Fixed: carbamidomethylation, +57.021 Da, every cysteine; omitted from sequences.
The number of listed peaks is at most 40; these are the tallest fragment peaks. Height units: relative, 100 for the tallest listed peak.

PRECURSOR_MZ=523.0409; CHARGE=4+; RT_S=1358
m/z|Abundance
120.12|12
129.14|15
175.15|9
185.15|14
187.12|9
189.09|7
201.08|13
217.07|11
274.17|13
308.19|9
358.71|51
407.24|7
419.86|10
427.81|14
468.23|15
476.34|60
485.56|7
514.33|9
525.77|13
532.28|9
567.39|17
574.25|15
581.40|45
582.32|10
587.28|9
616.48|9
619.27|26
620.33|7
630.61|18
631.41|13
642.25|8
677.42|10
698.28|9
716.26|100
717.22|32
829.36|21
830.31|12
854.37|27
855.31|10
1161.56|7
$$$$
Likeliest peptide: KFQHEALPPIVLPSEEVR
Est. probability: 99%
Other contenders: none in contention
Formula: C96H153N25O27
Protein match: Bifunctional lysine-specific demethylase and histidyl-hydroxylase NO66 (NO66, Q7K4H4)
Position in protein: 517-534
Residues the ladder does not order: K1-L7, P9-I10
Assigned peaks: y1 +R 175.15, y2 +V 274.17, y4 +EE 532.28, y5 +S 619.27, y6 +P 716.26, y6++ 358.71, y7 +L 829.36, b7 854.37, b7++ 427.81, b8++ +P 476.34, b10 +PI 1161.56, b10++ 581.40, b11++ +V 630.61, y6-H2O 698.28, a5 642.25, immonium F 120.12, y5 iso1 620.33, y6 iso1 717.22, y7 iso1 830.31, b7 iso1 855.31

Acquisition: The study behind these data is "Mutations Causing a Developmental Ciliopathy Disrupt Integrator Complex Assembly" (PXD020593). Species listed for the study: Drosophila melanogaster and Homo sapiens. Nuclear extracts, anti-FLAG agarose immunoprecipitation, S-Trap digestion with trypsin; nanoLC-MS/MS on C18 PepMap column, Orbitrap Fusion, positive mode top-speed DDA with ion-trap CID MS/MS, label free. Conditions of this sample: strain: S2. The peptides result from digestion with trypsin. Spectra from Orbitrap Fusion. Fragments were measured at unit resolution, so match them within 0.5 m/z.